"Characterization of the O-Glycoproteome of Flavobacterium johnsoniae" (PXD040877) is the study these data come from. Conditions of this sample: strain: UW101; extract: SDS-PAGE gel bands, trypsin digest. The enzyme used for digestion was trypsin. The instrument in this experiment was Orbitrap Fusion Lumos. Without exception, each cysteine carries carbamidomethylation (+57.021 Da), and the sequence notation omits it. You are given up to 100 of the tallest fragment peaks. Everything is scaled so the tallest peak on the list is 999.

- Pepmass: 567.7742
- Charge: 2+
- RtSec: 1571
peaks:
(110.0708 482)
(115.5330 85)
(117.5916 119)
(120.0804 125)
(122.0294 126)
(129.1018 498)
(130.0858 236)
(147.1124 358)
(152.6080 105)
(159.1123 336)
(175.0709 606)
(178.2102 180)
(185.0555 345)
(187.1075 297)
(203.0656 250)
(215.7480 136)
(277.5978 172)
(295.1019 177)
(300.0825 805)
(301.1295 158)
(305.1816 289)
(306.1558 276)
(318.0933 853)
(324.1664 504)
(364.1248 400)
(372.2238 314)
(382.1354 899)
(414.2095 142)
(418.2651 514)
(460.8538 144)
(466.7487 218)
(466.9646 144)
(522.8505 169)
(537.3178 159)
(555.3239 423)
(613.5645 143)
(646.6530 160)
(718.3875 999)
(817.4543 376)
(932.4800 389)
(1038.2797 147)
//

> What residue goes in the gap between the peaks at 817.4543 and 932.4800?
The peaks are 115.0257 apart, matching aspartate (D) with residue mass 115.0269.

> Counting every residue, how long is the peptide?
10 residues long.

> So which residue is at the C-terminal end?
The residue is lysine (K).

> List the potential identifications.
DSDVYHLGTK, probability 0.99

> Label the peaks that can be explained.
H immonium: 110.0708
y1-H2O: 129.1018
y1-NH3: 130.0858
y1: 147.1124
a2: 175.0709
b2-H2O: 185.0555
b2: 203.0656
b3-H2O: 300.0825
int YH: 301.1295
y3: 305.1816
b3: 318.0933
int YHL: 414.2095
y4: 418.2651
y8++: 466.7487
y5-H2O: 537.3178
y5: 555.3239
y6: 718.3875
y7: 817.4543
y8: 932.4800

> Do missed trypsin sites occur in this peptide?
The peptide contains none.

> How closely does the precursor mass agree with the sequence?
Expected m/z 567.7749; deviation -1.3 ppm.